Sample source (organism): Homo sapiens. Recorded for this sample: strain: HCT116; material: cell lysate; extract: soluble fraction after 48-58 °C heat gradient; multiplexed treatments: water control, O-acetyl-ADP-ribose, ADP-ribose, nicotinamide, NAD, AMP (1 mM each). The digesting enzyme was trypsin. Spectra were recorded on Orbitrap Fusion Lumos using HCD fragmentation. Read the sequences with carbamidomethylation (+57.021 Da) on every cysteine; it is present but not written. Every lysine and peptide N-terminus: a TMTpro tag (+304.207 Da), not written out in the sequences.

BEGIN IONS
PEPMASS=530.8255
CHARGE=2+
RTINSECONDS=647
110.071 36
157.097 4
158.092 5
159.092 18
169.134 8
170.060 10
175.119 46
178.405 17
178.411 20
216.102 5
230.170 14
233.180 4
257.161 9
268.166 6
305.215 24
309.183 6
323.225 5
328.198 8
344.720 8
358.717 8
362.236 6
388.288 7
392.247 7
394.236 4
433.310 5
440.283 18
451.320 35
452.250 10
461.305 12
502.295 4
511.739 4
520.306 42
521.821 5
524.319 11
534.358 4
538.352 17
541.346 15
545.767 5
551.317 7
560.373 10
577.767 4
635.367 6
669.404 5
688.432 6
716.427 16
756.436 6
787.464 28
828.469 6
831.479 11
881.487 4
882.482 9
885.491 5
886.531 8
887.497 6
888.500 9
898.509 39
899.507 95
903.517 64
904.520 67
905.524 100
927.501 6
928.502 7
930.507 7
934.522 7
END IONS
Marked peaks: {"y1": 175.119, "y5": 541.346, "y6": 669.404, "b1": 392.247, "b2": 520.306, "b4": 716.427, "b5": 787.464, "b6": 886.531, "y1-NH3": 158.092, "y2-NH3": 257.161, "y3-NH3": 328.198, "y5-NH3": 524.319, "b2-H2O": 502.295, "a4": 688.432, "parent-H2O(2+)": 521.821, "int(PVA)": 268.166, "whole tag": 305.215}
Interpretation: SQPVAVR (very strong, 98%)
Mods: only the fixed ones; Elemental formula: C40[13C]7H82N12[15N]2O13; Mass error: +0.3 ppm; From protein: Kinesin-1 heavy chain (KIF5B, P33176); Residues: 950-956; Organism: Homo sapiens; Observed mass: 1059.636 Da; Residues the ladder does not order: P3-V4